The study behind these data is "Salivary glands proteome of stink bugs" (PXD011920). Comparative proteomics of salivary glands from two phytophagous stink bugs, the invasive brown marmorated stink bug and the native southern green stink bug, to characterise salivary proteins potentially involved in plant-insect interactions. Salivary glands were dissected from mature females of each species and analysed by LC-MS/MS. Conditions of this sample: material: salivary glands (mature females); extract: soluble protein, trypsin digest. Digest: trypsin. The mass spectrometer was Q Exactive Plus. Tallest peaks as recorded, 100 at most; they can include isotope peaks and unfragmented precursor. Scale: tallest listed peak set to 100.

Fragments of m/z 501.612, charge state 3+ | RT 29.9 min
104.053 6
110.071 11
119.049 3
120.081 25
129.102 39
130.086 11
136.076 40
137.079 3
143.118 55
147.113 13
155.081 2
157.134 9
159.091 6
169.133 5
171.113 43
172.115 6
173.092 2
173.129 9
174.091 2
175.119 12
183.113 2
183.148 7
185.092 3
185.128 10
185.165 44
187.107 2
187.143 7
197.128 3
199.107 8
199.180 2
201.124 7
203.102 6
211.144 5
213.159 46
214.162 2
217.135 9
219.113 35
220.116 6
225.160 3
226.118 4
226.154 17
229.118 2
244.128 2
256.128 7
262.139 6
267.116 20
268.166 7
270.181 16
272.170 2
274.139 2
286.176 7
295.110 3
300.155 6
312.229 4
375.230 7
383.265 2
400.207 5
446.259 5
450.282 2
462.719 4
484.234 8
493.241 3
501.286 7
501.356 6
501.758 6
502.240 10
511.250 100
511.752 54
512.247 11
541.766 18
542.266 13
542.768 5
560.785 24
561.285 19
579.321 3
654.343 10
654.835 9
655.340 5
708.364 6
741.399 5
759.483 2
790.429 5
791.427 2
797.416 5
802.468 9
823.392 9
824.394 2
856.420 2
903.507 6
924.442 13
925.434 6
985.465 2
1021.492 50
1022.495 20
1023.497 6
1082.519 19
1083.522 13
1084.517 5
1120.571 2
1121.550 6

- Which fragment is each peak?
  175.119 = y1 +R; 450.282 = y3 +FK; 579.321 = y4 +E; 708.364 = y5 +E; 823.392 = y6 +D; 924.442 = y7 +T; 1021.492 = y8 +P; 511.250 = y8++; 1120.571 = y9 +V; 560.785 = y9++; 171.113 = b2 +AV; 270.181 = b3 +V; 383.265 = b4 +I; 143.118 = a2; 312.229 = VVI internal; 120.081 = F immonium; 172.115 = b2 isotope; 511.752 = y8++ isotope; 561.285 = y9++ isotope; 824.394 = y6 isotope; 1022.495 = y8 isotope; 1023.497 = y8 2nd isotope

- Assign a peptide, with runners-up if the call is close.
  AVVIVPTDEEFKR (confidence 99%)

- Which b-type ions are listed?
  b2, b3 and b4.

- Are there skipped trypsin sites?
  Total missed: 1 (after K12).

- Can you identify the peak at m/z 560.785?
  The peak at m/z 560.785 is the ion y9++, which here means the last 9 residues (VPTDEEFKR), charge 2+.